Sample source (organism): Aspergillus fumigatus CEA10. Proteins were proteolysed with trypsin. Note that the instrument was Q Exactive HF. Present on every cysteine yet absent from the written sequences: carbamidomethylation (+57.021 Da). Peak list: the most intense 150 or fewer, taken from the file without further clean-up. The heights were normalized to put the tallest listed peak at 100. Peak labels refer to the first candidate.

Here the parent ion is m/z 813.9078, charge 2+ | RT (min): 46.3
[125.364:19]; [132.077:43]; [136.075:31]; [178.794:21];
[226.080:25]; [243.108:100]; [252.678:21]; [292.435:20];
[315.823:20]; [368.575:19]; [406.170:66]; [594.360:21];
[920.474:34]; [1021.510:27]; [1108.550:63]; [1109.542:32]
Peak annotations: 920.474 -> y9, 1021.510 -> y10 +T, 1108.550 -> y11 +S, 243.108 -> b2 +NQ, 406.170 -> b3 +Y, 226.080 -> b2-NH3, 136.075 -> imm Y
Likeliest peptide: NQYLSTTASSQGLTR
Confidence: fairly high
Modified residues: none
Chemical formula: C67H111N21O26
Monoisotopic mass: 1625.8009 Da
Mass error: +0.1 ppm
Backbone bonds with an ion: 5 of 14
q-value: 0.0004
Protein: High-affinity copper transporter ctrC (ctrC, Q4WHY8)
Protein's organism: Aspergillus fumigatus